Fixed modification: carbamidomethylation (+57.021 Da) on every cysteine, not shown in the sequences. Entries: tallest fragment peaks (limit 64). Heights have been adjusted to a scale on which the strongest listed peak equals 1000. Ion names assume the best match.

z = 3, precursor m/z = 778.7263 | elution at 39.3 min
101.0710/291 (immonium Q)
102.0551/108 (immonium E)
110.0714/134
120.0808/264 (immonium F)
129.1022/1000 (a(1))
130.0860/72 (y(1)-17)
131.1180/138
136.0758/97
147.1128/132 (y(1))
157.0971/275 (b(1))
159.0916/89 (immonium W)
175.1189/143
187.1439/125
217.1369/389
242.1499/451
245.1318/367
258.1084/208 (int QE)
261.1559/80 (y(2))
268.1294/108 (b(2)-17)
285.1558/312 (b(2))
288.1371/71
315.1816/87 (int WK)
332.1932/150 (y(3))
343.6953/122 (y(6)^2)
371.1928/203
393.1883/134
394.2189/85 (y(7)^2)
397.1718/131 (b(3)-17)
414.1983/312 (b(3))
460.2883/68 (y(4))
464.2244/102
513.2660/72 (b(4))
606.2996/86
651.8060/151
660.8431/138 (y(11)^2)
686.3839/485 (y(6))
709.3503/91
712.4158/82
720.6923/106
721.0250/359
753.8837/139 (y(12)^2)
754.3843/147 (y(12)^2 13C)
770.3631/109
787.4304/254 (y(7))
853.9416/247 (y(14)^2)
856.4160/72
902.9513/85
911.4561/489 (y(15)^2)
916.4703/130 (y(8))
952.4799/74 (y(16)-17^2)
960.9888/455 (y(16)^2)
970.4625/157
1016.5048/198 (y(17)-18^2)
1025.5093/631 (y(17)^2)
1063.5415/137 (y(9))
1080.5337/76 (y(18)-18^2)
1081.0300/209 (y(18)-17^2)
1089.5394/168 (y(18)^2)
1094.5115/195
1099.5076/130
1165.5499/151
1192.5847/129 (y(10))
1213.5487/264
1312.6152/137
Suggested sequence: [+43.0058]-LQEVDSLWKEFETPEKANK, probability 0.99
Molecular formula: C104H160N26O35
Calculated monoisotopic mass: 2333.1539 Da
Bonds covered: 16 of 18

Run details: The biological source of the sample is Homo sapiens. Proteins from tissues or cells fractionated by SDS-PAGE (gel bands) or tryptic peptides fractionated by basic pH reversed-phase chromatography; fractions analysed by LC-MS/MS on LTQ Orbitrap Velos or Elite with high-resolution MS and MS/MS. Experimental condition: clinical group: histologically normal; time: fetal; material: ovary; extract: basic reversed-phase peptide fractionation; method: basic reversed-phase fractionation, LTQ Orbitrap Velos; fraction: 22. The protein sample was treated with trypsin for digestion. Fragment ions were generated by HCD.